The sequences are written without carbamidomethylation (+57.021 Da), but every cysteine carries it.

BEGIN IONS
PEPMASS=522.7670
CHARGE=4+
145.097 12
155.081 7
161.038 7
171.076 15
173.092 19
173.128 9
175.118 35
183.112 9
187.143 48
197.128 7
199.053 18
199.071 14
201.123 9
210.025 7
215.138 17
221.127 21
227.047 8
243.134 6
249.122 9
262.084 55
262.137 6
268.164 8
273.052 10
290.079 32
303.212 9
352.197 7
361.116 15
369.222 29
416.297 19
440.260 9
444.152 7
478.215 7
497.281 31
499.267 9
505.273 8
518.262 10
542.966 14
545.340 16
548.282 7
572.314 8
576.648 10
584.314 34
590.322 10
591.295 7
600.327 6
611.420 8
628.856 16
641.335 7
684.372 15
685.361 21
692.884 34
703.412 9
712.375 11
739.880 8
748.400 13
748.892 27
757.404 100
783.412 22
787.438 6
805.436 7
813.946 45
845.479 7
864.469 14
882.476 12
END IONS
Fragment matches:
- 175.12: y1 +R
- 303.21: y2 +K
- 416.30: y3 +L
- 545.34: y4 +E
- 787.44: y6 +NQ
- 572.31: y9^2+ +RAE
- 628.86: y10^2+ +L
- 692.88: y11^2+ +Q
- 757.40: y12^2+ +E
- 505.27: y12^3+
- 813.95: y13^2+ +I
- 542.97: y13^3+
- 864.47: y14^2+ +T
- 576.65: y14^3+
- 600.33: y15^3+ +A
- 290.08: b2 +CE
- 361.12: b3 +A
- 684.37: y11-NH3^2+
- 748.40: y12-H2O^2+
- 748.89: y12-NH3^2+
- 805.44: y13-NH3^2+
- 444.15: b4-H2O
- 262.08: a2
- 518.26: precursor-H2O^4+
- 145.10: internal AT-CO
- 155.08: internal AT-H2O
- 173.09: internal AT
- 187.14: internal TI-CO
- 197.13: internal TI-H2O
- 215.14: internal TI
- 243.13: internal IE
Sequence: CEATIEQLRAENQELKR
Posterior probability: 99%
PTMs: only the fixed ones; Calculated monoisotopic mass: 2087.0430 Da; Precursor mass error: -1.9 ppm; Matched intensity: 61%

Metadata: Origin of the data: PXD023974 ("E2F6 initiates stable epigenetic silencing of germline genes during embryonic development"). Organism of origin: Mus musculus. Conditions of this sample: strain: E14TG2a embryonic stem cells; material: nuclear extract; genotype: 3xHA-E2F6 expressing; treatment: anti-HA immunoprecipitation. Acquisition instrument: Q Exactive Plus.